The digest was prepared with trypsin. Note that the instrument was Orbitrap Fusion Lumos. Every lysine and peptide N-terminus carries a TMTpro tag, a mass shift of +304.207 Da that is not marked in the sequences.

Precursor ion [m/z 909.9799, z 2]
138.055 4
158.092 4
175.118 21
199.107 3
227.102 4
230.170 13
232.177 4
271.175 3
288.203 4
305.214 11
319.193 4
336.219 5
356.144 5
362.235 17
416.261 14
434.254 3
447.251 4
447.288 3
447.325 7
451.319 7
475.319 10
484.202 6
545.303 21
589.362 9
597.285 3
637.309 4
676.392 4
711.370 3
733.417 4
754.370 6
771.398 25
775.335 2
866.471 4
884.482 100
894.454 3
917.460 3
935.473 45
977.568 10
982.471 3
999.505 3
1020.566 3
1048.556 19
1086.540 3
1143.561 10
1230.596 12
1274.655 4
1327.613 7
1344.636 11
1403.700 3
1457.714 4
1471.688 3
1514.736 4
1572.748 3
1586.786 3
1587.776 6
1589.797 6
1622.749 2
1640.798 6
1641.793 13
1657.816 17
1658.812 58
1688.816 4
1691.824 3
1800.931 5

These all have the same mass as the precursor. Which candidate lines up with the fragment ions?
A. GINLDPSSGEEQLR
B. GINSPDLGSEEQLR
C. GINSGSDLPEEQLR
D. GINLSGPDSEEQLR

Candidate C: GINSGSDLPEEQLR.

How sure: 0.99
Explained peaks:
y1 175.118
y2 288.203
y3 416.261
y4 545.303
y6 771.398
y7 884.482
y8 999.505
y9 1086.540
y10 1143.561
y11 1230.596
y12 1344.636
y13 1457.714
b1 362.235
b2 475.319
b3 589.362
b4 676.392
b5 733.417
b7 935.473
b8 1048.556
b10 1274.655
b11 1403.700
y1-NH3 158.092
y2-NH3 271.175
y6-NH3 754.370
y7-H2O 866.471
y12-NH3 1327.613
b7-H2O 917.460
b12-NH3 1514.736
a2 447.325
a8 1020.566
int PE-CO 199.107
int PE 227.102
int PEE 356.144
int PEEQ 484.202
int PEEQL 597.285
tag ion 305.214